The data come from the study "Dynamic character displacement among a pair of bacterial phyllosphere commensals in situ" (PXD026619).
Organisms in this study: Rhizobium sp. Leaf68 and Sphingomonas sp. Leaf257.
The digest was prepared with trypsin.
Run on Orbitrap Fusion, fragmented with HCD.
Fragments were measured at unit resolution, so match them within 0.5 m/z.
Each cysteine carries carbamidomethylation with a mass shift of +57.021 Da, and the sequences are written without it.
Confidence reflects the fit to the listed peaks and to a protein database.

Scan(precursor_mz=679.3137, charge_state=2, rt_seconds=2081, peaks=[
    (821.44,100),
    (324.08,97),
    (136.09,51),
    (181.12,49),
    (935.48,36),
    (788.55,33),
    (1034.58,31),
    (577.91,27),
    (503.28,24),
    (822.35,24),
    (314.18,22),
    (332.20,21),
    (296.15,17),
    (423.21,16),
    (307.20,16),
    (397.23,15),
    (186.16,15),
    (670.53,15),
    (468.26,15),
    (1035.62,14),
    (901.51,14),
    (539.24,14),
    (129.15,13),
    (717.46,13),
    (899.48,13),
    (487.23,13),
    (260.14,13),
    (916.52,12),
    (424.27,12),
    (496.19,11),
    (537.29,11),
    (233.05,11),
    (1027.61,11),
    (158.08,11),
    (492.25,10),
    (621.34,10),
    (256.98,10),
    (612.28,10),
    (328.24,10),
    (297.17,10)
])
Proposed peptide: YCVNPGQAASYK
Estimated confidence: 0.99
Theoretical neutral mass: 1356.6132 Da; Mass error: -0.3 ppm; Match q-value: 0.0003; Order not fixed by the main ion series: Y1-C2, P5-Q7, S10-K12
Interpreted peaks: 129.15 is y1-H2O; 296.15 is a2; 324.08 is b2; 397.23 is y3; 423.21 is b3; 468.26 is y4; 537.29 is b4; 539.24 is y5; 670.53 is prec-H2O++; 821.44 is y8; 822.35 is y8 iso1; 935.48 is y9; 1034.58 is y10; 1035.62 is y10 iso1